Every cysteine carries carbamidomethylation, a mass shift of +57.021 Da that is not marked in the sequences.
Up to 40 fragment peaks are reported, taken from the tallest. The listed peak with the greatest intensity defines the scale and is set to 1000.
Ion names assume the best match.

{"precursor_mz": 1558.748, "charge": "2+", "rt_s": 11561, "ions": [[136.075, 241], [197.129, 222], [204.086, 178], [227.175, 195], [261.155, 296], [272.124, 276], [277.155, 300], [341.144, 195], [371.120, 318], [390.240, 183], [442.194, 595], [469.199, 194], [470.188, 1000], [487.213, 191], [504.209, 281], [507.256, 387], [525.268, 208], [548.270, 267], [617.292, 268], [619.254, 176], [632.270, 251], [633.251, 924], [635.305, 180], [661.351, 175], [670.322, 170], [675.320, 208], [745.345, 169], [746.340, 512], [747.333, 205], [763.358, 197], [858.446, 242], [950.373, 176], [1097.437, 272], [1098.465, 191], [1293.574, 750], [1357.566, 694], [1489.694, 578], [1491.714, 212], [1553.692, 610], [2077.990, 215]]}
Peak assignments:
261.155,y3 +GGK
1357.566,y12
1553.692,y14 +PV
487.213,b5
763.358,b7 +YL
1293.574,y12-CH4SO
1489.694,y14-CH4SO
371.120,b4-NH3
469.199,b5-H2O
470.188,b5-NH3
632.270,b6-H2O
633.251,b6-NH3
745.345,b7-H2O
746.340,b7-NH3
197.129,int(VP)
227.175,int(LI)
272.124,int(DGV)
277.155,int(YL)
390.240,int(YLI)
525.268,int(PSGPSV)
619.254,int(PVFCD)
136.075,imm(Y)
Interpretation: QSDGVYLIYPSGPSVPVPVFCDM(ox)TTEGGK (possible, 60%)
Observed mass: 3115.481 Da

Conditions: The specimen is from Homo sapiens. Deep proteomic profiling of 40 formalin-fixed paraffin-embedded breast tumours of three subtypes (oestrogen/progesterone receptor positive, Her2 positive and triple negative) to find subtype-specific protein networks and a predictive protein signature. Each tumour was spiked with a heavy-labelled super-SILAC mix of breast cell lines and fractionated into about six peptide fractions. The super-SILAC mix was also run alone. Conditions of this sample: material: breast tumour tissue (FFPE) spiked with super-SILAC mix. The spectra were recorded with HCD fragmentation.